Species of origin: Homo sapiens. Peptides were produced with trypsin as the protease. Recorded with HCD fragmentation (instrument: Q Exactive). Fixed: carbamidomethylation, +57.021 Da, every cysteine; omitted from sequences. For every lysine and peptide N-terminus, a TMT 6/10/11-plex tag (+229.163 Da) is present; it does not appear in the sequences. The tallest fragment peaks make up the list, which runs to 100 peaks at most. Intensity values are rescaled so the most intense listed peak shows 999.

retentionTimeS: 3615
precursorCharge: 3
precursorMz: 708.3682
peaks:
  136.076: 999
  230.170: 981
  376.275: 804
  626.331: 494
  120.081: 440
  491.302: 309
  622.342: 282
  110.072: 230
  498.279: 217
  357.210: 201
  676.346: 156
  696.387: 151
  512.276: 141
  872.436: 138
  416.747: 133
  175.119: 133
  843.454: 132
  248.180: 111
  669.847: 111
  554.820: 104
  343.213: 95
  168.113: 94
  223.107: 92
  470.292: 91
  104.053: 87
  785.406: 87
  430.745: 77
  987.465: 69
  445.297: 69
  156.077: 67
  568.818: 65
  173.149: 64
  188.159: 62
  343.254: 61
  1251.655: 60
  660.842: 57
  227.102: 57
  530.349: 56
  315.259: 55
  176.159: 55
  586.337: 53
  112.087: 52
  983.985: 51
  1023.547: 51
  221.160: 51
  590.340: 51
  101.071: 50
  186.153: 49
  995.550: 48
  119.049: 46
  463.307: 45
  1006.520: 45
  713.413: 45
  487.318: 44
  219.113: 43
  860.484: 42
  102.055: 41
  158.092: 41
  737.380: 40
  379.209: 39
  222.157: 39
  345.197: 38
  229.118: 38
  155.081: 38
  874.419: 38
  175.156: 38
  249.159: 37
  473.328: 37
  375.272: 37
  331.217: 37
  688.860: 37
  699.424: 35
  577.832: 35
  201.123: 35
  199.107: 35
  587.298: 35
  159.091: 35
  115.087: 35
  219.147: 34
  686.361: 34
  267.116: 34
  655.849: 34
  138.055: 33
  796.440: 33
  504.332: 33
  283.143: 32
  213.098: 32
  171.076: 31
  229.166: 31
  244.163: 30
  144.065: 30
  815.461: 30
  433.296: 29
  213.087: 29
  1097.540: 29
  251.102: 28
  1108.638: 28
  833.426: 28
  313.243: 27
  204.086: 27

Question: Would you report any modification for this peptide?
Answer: Yes, modified as follows: deamidation on N8 and deamidation on N12.

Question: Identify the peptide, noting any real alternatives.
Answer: TRPEFYLN[Deamidated]SYMN[Deamidated]K [0.99]

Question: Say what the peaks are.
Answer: 376.28 -> y1 | 491.30 -> y2 | 622.34 -> y3 | 785.41 -> y4 | 872.44 -> y5 | 987.47 -> y6 | 331.22 -> b1 | 487.32 -> b2 | 244.16 -> b2 2+ | 713.41 -> b4 | 357.21 -> b4 2+ | 860.48 -> b5 | 430.75 -> b5 2+ | 1023.55 -> b6 | 512.28 -> b6 2+ | 568.82 -> b7 2+ | 1251.66 -> b8 | 626.33 -> b8 2+ | 669.85 -> b9 2+ | 874.42 -> b12 2+ | 470.29 -> b2-NH3 | 696.39 -> b4-NH3 | 843.45 -> b5-NH3 | 1006.52 -> b6-NH3 | 660.84 -> b9-H2O 2+ | 995.55 -> a6 | 199.11 -> internal-PE-CO | 201.12 -> internal-LN[Deamidated]-CO | 223.11 -> internal-SY-CO | 227.10 -> internal-PE | 229.12 -> internal-LN[Deamidated] | 251.10 -> internal-SY | 102.06 -> E immonium | 104.05 -> M immonium | 112.09 -> R-NH3 immonium | 120.08 -> F immonium | 136.08 -> Y immonium | 230.17 -> cleaved tag

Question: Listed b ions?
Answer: b1, b2, b4, b5, b6, b7, b8, b9 and b12.

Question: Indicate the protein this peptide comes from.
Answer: Collagen alpha-3(VI) chain (COL6A3, P12111), residues 1076 to 1088.

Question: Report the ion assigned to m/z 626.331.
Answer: The ion observed at m/z 626.331 is b8 2+. It represents the first 8 residues (TRPEFYLN), charge 2+.